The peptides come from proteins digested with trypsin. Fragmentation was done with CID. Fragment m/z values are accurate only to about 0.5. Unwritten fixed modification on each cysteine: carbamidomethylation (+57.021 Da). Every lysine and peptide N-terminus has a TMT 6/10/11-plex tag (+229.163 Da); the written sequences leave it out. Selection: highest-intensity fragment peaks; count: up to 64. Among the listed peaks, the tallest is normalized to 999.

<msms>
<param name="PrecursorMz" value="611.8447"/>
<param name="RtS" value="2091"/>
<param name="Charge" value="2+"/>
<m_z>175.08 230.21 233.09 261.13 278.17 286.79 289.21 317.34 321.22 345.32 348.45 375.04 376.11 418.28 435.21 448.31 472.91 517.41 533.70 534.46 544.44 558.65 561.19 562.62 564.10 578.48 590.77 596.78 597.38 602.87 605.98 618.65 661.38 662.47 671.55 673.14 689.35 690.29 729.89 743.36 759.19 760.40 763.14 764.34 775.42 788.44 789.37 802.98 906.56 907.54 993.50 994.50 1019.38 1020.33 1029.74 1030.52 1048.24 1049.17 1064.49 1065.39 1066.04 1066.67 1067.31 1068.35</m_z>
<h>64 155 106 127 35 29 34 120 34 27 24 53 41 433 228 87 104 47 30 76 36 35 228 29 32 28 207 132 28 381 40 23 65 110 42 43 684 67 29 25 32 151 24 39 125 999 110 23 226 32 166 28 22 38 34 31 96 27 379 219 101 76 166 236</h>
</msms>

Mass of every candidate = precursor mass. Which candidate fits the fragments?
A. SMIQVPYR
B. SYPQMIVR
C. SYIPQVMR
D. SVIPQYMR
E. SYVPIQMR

A, sequence SMIQVPYR. Totals of matched b and y ions: 12 for A, 5 for B, 7 for C, 5 for D and 6 for E.

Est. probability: 99%
Fragment ions: y1 +R = 175.08 | y3 +PY = 435.21 | y4 +V = 534.46 | y5 +Q = 662.47 | y6 +I = 775.42 | y7 +M = 906.56 | b1 +S = 317.34 | b2 +M = 448.31 | b3 +I = 561.19 | b4 +Q = 689.35 | b5 +V = 788.44 | y2-NH3 = 321.22 | y3-NH3 = 418.28 | y4-NH3 = 517.41 | a1 = 289.21 | a4 = 661.38 | a5 = 760.40 | prec-H2O^2+ = 602.87 | b4 13C = 690.29 | b5 13C = 789.37 | y7 13C = 907.54